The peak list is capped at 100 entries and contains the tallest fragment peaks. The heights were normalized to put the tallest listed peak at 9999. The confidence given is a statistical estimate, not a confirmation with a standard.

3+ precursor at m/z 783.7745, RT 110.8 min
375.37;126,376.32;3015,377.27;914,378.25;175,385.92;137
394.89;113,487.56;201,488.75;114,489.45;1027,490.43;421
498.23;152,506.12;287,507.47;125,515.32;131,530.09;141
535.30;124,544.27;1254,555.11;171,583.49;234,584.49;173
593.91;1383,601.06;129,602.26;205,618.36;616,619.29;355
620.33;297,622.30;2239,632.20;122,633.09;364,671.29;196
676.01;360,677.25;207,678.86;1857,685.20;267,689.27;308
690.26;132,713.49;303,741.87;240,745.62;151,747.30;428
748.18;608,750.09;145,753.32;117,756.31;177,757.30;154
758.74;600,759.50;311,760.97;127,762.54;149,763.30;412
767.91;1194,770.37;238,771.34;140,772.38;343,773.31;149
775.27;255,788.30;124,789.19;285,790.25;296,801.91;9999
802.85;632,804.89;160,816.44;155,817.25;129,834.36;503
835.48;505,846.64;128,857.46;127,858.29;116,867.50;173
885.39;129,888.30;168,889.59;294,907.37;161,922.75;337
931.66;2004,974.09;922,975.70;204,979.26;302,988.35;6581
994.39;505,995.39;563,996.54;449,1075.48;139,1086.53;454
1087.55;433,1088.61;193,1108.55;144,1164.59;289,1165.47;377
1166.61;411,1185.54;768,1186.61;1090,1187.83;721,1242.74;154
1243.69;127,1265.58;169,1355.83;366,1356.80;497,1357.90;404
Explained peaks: 376.32 [y1], 489.45 [y2], 618.36 [y3], 747.30 [y4], 834.36 [y5], 994.39 [y6], 1164.59 [y8], 602.26 [b4], 689.27 [b5], 1086.53 [b9], 544.27 [b9²⁺], 1185.54 [b10], 622.30 [b11²⁺], 1355.83 [b12], 678.86 [b12²⁺], 801.91 [b14²⁺], 770.37 [b6-H2O], 377.27 [y1 13C], 490.43 [y2 13C], 690.26 [b5 13C], 771.34 [b6-H2O 13C]
Plausible peptides:
#1 (tmt)-LTASSVGQIVGLC(cam)SEEIK(tmt) [secure, 99%]
PTMs: a TMT 6/10/11-plex tag on the N-terminus, carbamidomethylation on C13 and a TMT 6/10/11-plex tag on K18
Formula: C96[13C]8H179N23[15N]2O33S
Calculated monoisotopic mass: 2348.3027 Da
Precursor error: -0.4 ppm
Matched intensity: 45%
Protein: Coiled-coil domain-containing protein 93 (Ccdc93, Q7TQK5)
Protein positions: 270-287
Organism: Mus musculus

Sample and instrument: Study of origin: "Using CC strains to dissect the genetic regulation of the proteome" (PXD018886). Source organism: Mus musculus. Liver proteomes from male and female mice of 58 Collaborative Cross inbred strains were profiled to study genetic and sex regulation of protein abundance and map protein QTLs. Samples were multiplexed in twelve TMT11plex sets with a pooled reference channel, each fractionated before LC-MS/MS. Proteins were digested with trypsin. Measured on Orbitrap Fusion Lumos (CID). Fragment tolerance: 0.5 m/z.